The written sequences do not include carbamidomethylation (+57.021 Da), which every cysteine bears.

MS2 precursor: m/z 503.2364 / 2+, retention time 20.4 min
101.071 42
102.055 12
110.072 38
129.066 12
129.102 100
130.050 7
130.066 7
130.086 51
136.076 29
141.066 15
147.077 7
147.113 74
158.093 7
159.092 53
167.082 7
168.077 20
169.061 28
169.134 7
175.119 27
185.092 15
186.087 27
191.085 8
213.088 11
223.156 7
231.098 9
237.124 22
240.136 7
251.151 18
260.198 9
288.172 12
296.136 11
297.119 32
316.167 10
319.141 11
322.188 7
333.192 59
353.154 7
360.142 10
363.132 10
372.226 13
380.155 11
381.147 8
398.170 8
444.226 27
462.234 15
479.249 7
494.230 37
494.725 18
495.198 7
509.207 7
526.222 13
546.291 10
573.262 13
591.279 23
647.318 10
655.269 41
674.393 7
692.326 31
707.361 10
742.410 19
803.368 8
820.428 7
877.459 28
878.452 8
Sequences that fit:
1. QGQTEEWK [0.99]
Bonds covered: 6 of 7
Fragment annotation: [(101.071, "a1"), (102.055, "imm. E"), (129.102, "y1-H2O"), (130.086, "y1-NH3"), (147.113, "y1"), (158.093, "a2"), (159.092, "imm. W"), (168.077, "b2-H2O"), (169.061, "b2-NH3"), (186.087, "b2"), (213.088, "int(TE-H2O)"), (231.098, "int(TE)"), (296.136, "b3-H2O"), (297.119, "b3-NH3"), (316.167, "y2-NH3"), (333.192, "y2"), (360.142, "int(TEE)"), (398.170, "b4-NH3"), (444.226, "y3-H2O"), (462.234, "y3"), (494.230, "prec-H2O++"), (494.725, "prec-NH3++"), (526.222, "b5-H2O"), (573.262, "y4-H2O"), (591.279, "y4"), (655.269, "b6-H2O"), (692.326, "y5")]

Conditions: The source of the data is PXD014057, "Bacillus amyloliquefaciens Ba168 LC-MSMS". The biological material was derived from Bacillus amyloliquefaciens. Shotgun proteomic profiling of the secreted proteins of the biocontrol strain Bacillus amyloliquefaciens Ba168 to identify antimicrobial proteins active against apple blue mold (Penicillium expansum). A single culture supernatant protein sample was analysed; no comparative groups. Sample conditions: strain: Ba168 (CGMCC 6462); material: culture supernatant proteins; medium: inorganic nitrogen medium (glucose, ammonium sulfate); time: 72 h; extract: ammonium sulfate precipitate, tryptic digest. The protease used was trypsin. The measurements were made on Q Exactive.